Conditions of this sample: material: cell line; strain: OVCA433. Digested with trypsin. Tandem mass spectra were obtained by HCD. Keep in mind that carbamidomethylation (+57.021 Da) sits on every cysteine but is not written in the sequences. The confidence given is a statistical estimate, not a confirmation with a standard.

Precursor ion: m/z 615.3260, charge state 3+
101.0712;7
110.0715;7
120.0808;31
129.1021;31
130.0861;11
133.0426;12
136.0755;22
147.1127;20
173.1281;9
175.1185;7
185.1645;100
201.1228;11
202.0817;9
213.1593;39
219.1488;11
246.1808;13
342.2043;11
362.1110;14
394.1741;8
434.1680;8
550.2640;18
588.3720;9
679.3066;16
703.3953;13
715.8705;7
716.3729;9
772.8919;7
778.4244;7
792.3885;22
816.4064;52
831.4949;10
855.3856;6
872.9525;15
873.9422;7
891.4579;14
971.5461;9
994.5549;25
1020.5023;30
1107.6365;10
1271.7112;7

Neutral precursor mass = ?
Computed: 1842.956 Da. Method: (m/z − 1.00728) × 3.

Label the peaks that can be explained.
147.1127 -> y1 +K; 246.1808 -> y2 +V; 588.3720 -> y5 +TIQ; 703.3953 -> y6 +D; 831.4949 -> y7 +K; 994.5549 -> y8 +Y; 1107.6365 -> y9 +I; 715.8705 -> y11++ +CY; 772.8919 -> y12++ +N; 816.4064 -> y13++ +S; 872.9525 -> y14++ +L; 213.1593 -> b2 +VL; 129.1021 -> y1-H2O; 130.0861 -> y1-NH3; 185.1645 -> a2; 173.1281 -> internal-LS-CO; 201.1228 -> internal-LS; 202.0817 -> internal-SN; 362.1110 -> internal-SNC; 101.0712 -> immonium Q; 133.0426 -> immonium C(cam); 136.0755 -> immonium Y; 716.3729 -> y11++ M+1

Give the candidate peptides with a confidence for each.
VLSNCYIYKDTIQVK (99%)

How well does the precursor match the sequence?
m/z calculated: 615.3256. Resulting error: +0.6 ppm.

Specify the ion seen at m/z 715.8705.
m/z 715.8705 is identified as y11++, representing the last 11 residues (CYIYKDTIQVK), charge 2+.